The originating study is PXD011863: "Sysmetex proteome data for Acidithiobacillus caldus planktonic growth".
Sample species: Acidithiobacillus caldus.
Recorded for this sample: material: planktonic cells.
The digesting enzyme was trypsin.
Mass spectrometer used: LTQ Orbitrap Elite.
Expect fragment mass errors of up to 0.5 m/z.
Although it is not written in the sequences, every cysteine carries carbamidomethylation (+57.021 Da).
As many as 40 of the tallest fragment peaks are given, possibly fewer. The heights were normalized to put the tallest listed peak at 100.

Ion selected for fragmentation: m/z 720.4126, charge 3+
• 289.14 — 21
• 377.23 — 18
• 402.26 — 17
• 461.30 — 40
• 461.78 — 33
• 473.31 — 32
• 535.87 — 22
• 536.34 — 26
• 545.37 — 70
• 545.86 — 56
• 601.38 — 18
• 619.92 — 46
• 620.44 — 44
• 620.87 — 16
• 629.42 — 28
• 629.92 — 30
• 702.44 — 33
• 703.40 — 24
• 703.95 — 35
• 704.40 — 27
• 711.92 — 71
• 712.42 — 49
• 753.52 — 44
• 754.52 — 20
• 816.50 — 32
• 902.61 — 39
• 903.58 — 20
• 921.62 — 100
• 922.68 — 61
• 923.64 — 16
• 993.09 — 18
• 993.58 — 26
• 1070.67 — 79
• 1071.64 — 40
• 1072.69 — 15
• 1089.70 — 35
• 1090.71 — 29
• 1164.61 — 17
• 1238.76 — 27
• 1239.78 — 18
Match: AKPTPAPAPAPAPAPAPIAPVEK
Est. probability: 0.60
Neutral mass: 2158.216 Da
Peak assignments: 921.62: y(9), 1070.67: b(12), 545.37: y(11) 2+, 922.68: y(9) M+1, 619.92: b(14) 2+, 753.52: y(7), 461.30: y(9) 2+, 1071.64: b(12) M+1, 902.61: b(10), 703.95: b(16) 2+, 1089.70: y(11), 1090.71: y(11) M+1, 629.42: y(13) 2+, 1238.76: b(14), 535.87: b(12) 2+, 754.52: y(7) M+1, 377.23: y(7) 2+, 1239.78: b(14) M+1